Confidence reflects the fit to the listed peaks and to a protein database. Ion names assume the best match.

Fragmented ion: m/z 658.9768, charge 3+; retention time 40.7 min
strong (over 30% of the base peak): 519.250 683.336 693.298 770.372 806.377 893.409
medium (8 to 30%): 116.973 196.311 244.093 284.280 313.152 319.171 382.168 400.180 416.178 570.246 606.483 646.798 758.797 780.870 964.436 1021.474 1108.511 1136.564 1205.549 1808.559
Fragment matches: 319.171 is y3 +GSR, 519.250 is y5 +AE, 693.298 is y6 +C[+71.0371], 806.377 is y7 +L, 893.409 is y8 +S, 1021.474 is y9 +Q, 1108.511 is y10 +S, 1205.549 is y11 +P, 646.798 is y12++ +S, 416.178 is b4, 570.246 is b6 +PG, 683.336 is b7 +I, 770.372 is b8 +S, 244.093 is internal-QD, 313.152 is internal-PSQ, 400.180 is internal-SPSQ
Leading candidate: TAQDPGISPSQSLC[+71.0371]AEGSR (0.75)
Precursor neutral mass: 1973.909 Da

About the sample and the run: organism=Rattus norvegicus. Digest: trypsin. Instrument: Orbitrap Exploris 480, HCD.